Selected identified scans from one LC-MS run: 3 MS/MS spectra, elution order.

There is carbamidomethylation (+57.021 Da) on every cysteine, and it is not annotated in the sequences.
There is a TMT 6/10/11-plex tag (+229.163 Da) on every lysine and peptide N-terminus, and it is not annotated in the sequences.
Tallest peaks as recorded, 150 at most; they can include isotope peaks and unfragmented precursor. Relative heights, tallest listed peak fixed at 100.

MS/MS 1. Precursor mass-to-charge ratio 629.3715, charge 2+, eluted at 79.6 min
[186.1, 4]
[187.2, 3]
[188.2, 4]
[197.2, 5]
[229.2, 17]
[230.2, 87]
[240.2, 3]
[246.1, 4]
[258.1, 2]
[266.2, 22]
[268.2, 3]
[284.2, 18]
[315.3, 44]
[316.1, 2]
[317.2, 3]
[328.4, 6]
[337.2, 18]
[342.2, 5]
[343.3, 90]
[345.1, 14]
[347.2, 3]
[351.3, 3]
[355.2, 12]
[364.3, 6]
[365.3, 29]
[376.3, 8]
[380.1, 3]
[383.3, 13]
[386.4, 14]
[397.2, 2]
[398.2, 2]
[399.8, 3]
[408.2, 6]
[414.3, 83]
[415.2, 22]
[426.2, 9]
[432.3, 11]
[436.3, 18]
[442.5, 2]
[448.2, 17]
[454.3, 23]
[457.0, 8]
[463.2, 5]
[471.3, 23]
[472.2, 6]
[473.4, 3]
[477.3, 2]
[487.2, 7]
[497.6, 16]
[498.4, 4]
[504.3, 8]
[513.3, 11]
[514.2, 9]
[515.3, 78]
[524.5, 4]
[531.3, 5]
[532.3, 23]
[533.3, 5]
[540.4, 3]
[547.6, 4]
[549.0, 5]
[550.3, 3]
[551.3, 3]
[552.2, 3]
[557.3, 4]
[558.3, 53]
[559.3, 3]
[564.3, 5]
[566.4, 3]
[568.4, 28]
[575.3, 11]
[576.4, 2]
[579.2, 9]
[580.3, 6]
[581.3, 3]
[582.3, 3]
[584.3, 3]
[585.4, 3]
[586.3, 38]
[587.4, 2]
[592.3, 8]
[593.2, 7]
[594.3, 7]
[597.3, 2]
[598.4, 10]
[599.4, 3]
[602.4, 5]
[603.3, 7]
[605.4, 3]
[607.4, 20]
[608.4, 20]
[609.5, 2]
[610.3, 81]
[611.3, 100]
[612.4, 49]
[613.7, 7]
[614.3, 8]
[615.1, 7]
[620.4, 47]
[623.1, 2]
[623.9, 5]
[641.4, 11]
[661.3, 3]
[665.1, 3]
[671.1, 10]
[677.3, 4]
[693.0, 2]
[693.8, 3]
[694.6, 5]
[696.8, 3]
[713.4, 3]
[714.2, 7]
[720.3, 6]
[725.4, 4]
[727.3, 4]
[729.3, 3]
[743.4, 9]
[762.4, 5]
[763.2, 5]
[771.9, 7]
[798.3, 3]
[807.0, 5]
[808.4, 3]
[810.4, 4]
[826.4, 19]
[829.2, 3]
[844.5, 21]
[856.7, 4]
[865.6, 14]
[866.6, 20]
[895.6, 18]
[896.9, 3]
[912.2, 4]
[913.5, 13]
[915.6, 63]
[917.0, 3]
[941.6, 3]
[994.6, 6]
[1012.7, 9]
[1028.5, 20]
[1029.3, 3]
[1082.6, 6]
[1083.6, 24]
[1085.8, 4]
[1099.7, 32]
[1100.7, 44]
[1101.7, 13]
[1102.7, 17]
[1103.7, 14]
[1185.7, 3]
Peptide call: LATDPVSVAR (95%)
Share of listed intensity explained: 40%; Bond coverage: 8 of 9; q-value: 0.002
Fragment assignments:
* 611.3 = y6-NH3
* 343.3 = b1
* 414.3 = b2
* 515.3 = b3
* 915.6 = y9
* 612.4 = y6-NH3 M+1
* 620.4 = prec-H2O 2+
* 315.3 = a1
* 1083.6 = b9
* 266.2 = y5 2+
* 844.5 = y8
* 826.4 = b6 or y8-H2O
* 895.6 = b7-H2O
* 229.2 = y2-NH3
* 345.1 = y3
* 386.4 = a2
* 913.5 = b7
* 432.3 = y4
* 513.3 = y5-H2O
* 743.4 = y7
* 1012.7 = b8
* 994.6 = b8-H2O
* 602.4 = a4
* 531.3 = y5
* 246.1 = y2
* 725.4 = y7-H2O

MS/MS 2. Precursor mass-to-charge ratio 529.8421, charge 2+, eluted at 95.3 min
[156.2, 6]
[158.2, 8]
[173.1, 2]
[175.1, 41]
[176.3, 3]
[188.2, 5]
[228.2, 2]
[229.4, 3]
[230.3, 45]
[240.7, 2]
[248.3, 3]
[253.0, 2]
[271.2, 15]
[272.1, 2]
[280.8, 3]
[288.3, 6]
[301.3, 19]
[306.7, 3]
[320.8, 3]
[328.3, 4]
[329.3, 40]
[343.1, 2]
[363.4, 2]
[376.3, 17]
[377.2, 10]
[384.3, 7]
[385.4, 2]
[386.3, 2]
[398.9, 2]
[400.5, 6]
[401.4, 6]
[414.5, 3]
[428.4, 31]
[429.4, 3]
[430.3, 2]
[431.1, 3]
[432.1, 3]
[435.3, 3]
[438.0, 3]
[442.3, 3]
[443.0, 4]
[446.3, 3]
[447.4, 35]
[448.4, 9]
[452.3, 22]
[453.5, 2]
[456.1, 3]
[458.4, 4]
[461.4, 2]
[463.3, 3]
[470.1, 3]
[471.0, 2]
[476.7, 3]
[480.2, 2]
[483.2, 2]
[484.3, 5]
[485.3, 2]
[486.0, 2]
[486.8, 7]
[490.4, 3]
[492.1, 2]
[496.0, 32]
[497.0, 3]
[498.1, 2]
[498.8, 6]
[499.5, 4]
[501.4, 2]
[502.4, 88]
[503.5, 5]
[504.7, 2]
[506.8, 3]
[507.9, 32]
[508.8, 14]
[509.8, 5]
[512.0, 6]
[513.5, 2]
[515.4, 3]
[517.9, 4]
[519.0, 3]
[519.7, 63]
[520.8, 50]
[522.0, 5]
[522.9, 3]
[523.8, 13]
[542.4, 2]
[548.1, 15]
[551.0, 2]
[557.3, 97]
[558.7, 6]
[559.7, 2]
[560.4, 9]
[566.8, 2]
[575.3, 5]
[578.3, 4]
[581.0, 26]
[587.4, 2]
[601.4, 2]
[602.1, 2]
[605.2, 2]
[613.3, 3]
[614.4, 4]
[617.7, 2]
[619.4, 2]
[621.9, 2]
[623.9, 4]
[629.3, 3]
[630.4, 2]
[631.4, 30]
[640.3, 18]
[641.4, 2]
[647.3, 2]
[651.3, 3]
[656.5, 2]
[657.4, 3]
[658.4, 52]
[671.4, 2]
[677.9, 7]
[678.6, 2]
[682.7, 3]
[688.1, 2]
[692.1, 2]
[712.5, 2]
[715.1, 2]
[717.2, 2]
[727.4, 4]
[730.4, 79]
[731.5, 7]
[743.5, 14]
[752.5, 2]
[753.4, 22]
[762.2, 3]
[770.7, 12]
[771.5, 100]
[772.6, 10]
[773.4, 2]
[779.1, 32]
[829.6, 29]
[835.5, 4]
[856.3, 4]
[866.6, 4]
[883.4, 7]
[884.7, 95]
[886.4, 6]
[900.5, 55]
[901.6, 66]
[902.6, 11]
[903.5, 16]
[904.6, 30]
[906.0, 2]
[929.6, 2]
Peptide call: VVETLLR (95%)
Share of listed intensity explained: 45%; Bond coverage: 6 of 6; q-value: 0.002
Fragment assignments:
* 771.5 = b5
* 557.3 = b3
* 884.7 = b6
* 502.4 = y4
* 730.4 = y6
* 658.4 = b4
* 175.1 = y1
* 329.3 = b1
* 428.4 = b2
* 631.4 = y5
* 753.4 = b5-H2O
* 301.3 = a1
* 640.3 = b4-H2O
* 271.2 = y2-NH3
* 743.5 = a5
* 772.6 = b5 M+1
* 731.5 = y6 M+1
* 401.4 = y3
* 288.3 = y2
* 503.5 = y4 M+1
* 484.3 = y4-H2O
* 866.6 = b6-H2O
* 614.4 = y5-NH3
* 429.4 = b2 M+1
* 712.5 = y6-H2O
* 641.4 = b4-H2O M+1

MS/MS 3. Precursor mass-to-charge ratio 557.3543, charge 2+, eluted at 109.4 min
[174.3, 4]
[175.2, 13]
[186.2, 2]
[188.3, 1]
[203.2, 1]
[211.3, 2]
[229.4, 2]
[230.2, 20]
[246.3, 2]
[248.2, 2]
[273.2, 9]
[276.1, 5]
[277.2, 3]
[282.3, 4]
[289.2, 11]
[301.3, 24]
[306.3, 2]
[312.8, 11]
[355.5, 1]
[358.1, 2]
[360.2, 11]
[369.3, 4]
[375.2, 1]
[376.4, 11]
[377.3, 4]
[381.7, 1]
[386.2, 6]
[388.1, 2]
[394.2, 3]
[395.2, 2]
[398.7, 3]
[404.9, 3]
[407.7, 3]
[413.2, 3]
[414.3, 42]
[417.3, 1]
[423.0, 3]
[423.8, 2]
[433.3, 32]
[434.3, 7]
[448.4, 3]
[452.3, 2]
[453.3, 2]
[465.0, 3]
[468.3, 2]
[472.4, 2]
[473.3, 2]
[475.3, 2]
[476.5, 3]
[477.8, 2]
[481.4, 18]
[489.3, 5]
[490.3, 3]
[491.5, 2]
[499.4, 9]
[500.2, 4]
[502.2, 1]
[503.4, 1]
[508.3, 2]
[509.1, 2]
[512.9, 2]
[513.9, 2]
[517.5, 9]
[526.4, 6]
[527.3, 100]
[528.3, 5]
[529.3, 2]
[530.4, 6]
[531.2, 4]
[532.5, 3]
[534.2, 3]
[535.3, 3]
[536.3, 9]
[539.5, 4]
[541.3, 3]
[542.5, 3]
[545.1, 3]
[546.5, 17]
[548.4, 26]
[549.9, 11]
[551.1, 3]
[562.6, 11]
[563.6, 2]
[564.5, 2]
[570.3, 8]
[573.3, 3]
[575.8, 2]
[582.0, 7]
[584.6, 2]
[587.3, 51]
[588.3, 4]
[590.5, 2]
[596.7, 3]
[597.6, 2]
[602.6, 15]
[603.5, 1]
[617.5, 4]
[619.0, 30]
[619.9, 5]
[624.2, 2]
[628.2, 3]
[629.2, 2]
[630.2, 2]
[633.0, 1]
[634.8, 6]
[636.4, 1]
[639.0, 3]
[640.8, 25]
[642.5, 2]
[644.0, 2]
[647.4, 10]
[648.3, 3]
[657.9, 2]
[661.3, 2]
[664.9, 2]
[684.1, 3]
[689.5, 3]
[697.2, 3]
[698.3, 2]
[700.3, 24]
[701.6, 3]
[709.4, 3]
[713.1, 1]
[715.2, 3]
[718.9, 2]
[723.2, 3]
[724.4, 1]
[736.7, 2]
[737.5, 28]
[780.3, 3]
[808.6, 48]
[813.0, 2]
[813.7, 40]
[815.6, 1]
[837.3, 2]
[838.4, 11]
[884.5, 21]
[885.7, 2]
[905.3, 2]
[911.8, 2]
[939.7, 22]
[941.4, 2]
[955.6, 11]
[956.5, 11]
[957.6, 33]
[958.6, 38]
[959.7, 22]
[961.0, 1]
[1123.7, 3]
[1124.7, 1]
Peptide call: ALIPLAMR (98%)
Share of listed intensity explained: 42%; Bond coverage: 6 of 7; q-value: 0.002
Fragment assignments:
* 527.3 = b3
* 587.3 = y5
* 808.6 = b6
* 414.3 = b2
* 813.7 = y7
* 737.5 = b5
* 548.4 = prec-H2O 2+
* 301.3 = b1
* 700.3 = y6
* 939.7 = b7
* 175.2 = y1
* 289.2 = y2-NH3
* 360.2 = y3-NH3
* 499.4 = a3
* 273.2 = a1
* 570.3 = y5-NH3
* 528.3 = b3 M+1
* 588.3 = y5 M+1

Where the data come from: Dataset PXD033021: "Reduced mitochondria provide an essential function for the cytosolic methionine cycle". Sample from Paratrimastix pyriformis. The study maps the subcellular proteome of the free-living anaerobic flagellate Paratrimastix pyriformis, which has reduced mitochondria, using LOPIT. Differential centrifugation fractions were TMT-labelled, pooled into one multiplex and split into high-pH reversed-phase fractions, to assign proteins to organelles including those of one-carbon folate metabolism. The digestion used trypsin. MS/MS on Orbitrap Fusion, fragmentation by CID. MS2 resolution: low (0.5 m/z tolerance).